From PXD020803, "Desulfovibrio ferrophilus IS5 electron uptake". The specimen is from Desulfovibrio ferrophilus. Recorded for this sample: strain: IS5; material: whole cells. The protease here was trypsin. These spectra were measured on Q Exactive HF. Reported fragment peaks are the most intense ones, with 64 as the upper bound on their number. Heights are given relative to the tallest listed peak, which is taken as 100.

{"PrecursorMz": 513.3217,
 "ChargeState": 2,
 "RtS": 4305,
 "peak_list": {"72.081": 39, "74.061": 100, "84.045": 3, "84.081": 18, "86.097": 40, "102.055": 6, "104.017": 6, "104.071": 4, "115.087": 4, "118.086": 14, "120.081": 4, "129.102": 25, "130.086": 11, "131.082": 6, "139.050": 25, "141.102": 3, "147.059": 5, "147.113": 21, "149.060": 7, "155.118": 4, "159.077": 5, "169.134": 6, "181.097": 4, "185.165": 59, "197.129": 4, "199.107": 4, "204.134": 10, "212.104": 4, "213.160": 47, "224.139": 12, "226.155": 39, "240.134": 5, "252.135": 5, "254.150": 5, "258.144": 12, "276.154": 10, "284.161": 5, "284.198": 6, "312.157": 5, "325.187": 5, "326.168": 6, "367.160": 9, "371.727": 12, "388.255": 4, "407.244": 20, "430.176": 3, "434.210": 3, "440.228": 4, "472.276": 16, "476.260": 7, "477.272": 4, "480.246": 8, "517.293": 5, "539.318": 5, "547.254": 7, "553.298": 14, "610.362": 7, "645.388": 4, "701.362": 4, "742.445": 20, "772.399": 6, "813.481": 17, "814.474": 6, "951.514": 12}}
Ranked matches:
1. LVAPKEALGK (prob. 99%)
Modified residues: none | Molecular formula: C47H84N12O13 | Bond coverage: 7 of 9 | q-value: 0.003 | Measured neutral mass: 1024.629 Da | Termini: one end was not made by the enzyme
Marked peaks:
72.08  V immonium
84.05  E-H2O immonium
84.08  K-NH3 immonium
86.10  L/I immonium
102.06  E immonium
129.10  y1-H2O
130.09  y1-NH3
147.11  y1
185.17  a2
204.13  y2
213.16  b2
284.20  b3
371.73  y7²⁺
388.26  y4
407.24  y8²⁺
517.29  y5
539.32  int PKEAL
645.39  y6
742.45  y7
813.48  y8